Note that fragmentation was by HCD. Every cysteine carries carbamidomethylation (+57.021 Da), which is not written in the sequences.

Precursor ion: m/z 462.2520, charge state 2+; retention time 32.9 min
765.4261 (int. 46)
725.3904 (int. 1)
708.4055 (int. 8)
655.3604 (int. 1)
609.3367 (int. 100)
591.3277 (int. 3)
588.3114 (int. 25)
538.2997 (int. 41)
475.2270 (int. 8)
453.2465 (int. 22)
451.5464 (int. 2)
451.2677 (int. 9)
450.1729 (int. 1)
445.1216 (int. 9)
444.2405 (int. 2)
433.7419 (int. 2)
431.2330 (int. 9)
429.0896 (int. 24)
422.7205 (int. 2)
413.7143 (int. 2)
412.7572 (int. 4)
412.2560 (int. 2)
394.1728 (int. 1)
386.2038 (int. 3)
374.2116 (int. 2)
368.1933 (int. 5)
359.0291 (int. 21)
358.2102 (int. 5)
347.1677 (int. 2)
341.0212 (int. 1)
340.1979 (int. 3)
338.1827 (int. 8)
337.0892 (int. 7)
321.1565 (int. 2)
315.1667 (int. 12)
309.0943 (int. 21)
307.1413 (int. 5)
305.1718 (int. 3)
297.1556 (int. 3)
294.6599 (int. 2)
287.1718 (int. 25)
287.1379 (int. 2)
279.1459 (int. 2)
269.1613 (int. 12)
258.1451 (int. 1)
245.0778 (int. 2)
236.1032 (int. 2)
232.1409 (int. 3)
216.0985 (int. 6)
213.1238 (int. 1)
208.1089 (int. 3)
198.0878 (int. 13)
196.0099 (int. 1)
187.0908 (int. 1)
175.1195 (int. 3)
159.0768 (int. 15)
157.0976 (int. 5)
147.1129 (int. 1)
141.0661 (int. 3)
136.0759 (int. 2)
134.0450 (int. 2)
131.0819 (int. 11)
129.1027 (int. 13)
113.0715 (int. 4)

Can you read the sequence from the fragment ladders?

The precursor, m/z 462.2520 with charge state 2+, has neutral mass 922.489 Da.

The y series is read from the C-terminus and starts from water plus a proton (19.018):
y1 175.1195: +156.1017 = R
y2 338.1827: +163.0632 = Y
y3 451.2677: +113.0850 = L/I
y4 538.2997: +87.0320 = S
y5 609.3367: +71.0370 = A
y6 708.4055: +99.0688 = V
y7 765.4261: +57.0206 = G
Subtract the last y ion from the whole peptide (MH+): 158.07 = perhaps A + S, or G + T (order unknown)

Take a proton (1.007) as the start and read the b series from the N-terminus:
b2 159.0768: +158.0695 = perhaps A + S, or G + T (order unknown)
b3 216.0985: +57.0217 = G
b4 315.1667: +99.0682 = V
b5 386.2038: +71.0371 = A

Reading, N- to C-terminus: [gap 158.0695]GVASLYR (unresolved stretches are given as masses). L is written for L/I.

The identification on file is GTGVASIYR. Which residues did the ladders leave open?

158.0695 Da is GT, whose residues add up to 158.069.
Total: 922.487 Da calculated, 922.489 Da from the precursor.

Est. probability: 99%
Interpreted peaks:
| m/z | ion |
|---|---|
| 129.1027 | int. GV-CO |
| 131.0819 | a2+ |
| 136.0759 | Imm-Y |
| 141.0661 | b2-H2O+ |
| 157.0976 | int. GV |
| 159.0768 | b2+ |
| 175.1195 | y1+ |
| 198.0878 | b3-H2O+ |
| 216.0985 | b3+ |
| 258.1451 | int. TGV |
| 287.1718 | a4+ |
| 297.1556 | b4-H2O+ |
| 305.1718 | y5++ |
| 315.1667 | b4+ |
| 321.1565 | y2-NH3+ |
| 338.1827 | y2+ |
| 358.2102 | a5+ |
| 368.1933 | b5-H2O+ |
| 374.2116 | y7-H2O++ |
| 386.2038 | b5+ |
| 433.7419 | y8++ |
| 451.2677 | y3+ |
| 453.2465 | p-H2O++ |
| 538.2997 | y4+ |
| 591.3277 | y5-H2O+ |
| 609.3367 | y5+ |
| 708.4055 | y6+ |
| 765.4261 | y7+ |